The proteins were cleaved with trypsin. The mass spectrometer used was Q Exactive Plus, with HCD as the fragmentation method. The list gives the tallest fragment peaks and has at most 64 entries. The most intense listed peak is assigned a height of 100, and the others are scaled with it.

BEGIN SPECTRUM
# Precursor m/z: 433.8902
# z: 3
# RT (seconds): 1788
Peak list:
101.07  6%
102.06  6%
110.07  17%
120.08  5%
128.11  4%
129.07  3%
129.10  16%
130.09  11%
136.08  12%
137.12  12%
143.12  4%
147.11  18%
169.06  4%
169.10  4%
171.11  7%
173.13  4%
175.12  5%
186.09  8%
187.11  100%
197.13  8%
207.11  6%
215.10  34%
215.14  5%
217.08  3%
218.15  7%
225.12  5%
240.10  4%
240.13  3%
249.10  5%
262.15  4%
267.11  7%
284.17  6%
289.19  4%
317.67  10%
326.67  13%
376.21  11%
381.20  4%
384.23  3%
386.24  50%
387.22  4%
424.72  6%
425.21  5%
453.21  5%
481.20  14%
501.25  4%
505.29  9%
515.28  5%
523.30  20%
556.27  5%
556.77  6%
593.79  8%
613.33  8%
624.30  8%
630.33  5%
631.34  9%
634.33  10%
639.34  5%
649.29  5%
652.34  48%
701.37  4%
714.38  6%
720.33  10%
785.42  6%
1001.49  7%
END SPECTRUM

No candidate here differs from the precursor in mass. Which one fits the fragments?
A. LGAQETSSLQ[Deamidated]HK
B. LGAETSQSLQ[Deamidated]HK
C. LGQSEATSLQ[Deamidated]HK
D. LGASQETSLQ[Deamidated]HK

Answer: C, LGQSEATSLQ[Deamidated]HK.

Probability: 95%
Annotated peaks: y1 at 147.11 | imm H at 110.07 | y1-H2O at 129.10 | y1-NH3 at 130.09 | y11++ at 593.79 | y5 at 613.33 | b2 at 171.11 | y9 at 1001.49 | y6 at 714.38 | y10-NH3++ at 556.77 | y2 at 284.17 | imm Q at 101.07 | y7 at 785.42 | y3++ at 207.11 | imm E at 102.06 | y10-H2O++ at 556.27 | a2 at 143.12 | y9++ at 501.25